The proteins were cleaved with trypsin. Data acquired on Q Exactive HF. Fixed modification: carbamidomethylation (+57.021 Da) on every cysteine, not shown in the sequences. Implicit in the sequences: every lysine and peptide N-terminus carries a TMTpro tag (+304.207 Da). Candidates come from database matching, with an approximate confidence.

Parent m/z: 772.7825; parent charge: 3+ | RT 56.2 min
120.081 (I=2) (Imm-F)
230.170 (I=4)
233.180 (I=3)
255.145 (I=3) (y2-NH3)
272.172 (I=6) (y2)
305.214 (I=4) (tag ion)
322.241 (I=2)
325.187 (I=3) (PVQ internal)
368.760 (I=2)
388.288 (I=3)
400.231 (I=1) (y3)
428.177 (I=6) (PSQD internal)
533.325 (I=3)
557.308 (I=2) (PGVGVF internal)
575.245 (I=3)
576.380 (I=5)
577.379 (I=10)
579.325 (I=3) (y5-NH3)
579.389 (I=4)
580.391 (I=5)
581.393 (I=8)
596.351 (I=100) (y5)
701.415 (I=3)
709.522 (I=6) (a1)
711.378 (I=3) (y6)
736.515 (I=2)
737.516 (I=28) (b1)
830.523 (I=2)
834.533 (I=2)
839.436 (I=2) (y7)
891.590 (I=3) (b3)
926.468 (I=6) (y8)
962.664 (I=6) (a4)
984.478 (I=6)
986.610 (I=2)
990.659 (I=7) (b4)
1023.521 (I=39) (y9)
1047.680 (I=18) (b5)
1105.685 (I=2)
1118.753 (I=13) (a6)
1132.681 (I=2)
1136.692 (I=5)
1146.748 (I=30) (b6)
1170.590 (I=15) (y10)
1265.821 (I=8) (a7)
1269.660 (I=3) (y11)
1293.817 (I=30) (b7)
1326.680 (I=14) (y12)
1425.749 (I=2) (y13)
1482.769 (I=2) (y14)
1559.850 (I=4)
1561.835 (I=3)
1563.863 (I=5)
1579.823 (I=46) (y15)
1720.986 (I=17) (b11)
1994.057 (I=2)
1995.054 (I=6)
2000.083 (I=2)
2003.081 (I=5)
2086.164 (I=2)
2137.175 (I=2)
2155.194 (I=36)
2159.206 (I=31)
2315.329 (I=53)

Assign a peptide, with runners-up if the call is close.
{"KPGVGVFPSQDPVQPR": "almost certain, 99%"}

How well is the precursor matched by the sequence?
The deviation from the calculated m/z of 772.7822 is +0.4 ppm.

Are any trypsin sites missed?
Missed cleavages: none.